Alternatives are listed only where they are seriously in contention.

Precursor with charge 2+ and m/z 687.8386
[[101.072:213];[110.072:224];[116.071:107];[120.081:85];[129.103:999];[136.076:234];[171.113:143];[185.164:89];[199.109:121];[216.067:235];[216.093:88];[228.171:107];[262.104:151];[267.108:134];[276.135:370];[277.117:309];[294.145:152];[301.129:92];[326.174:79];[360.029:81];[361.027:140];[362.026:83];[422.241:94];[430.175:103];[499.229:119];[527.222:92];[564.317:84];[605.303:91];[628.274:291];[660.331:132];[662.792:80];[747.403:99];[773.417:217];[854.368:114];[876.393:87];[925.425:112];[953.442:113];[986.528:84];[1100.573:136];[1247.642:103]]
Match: TPYHEPEVKQF
Probability correct: 0.99
Mods: none
Calculated mass: 1373.6616 Da
Backbone bonds with an ion: 7 of 10
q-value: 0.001
Source protein: Uncharacterized protein (HERILL_LOCUS7955, A0A7R8UQI8)
Residues: 640-650
Measured neutral mass: 1373.663 Da
Order taken from the database: T1-P2, Y3-H4, P6-E7
Identified fragments: 101.072 Imm-Q, 110.072 Imm-H, 120.081 Imm-F, 136.076 Imm-Y, 171.113 a2, 199.109 b2, 276.135 y2-H2O, 277.117 y2-NH3, 294.145 y2, 326.174 internal PEV, 422.241 y3, 430.175 internal YHE, 499.229 b4, 527.222 internal PYHE, 605.303 b10++, 628.274 b5, 747.403 y6, 854.368 b7, 953.442 b8

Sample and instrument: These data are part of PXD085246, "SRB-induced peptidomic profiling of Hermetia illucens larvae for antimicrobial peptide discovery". This sample is of Hermetia illucens origin. The study looks for antimicrobial peptides that black soldier fly larvae make when challenged with the sulfate-reducing bacterium Desulfovibrio vulgaris. Fifth-instar larvae injected with D. vulgaris were compared with untreated control larvae by peptidomics, and upregulated peptides were screened as antimicrobial candidates. The sample: material: whole larvae; time: fifth-instar larvae, 24 h after challenge; treatment: untreated control; extract: 8 M urea lysate, ultrafiltration filtrate (peptides). Protease treatment was omitted before the peptides were measured. For these measurements the instrument was Q Exactive HF-X and fragmentation was done by HCD.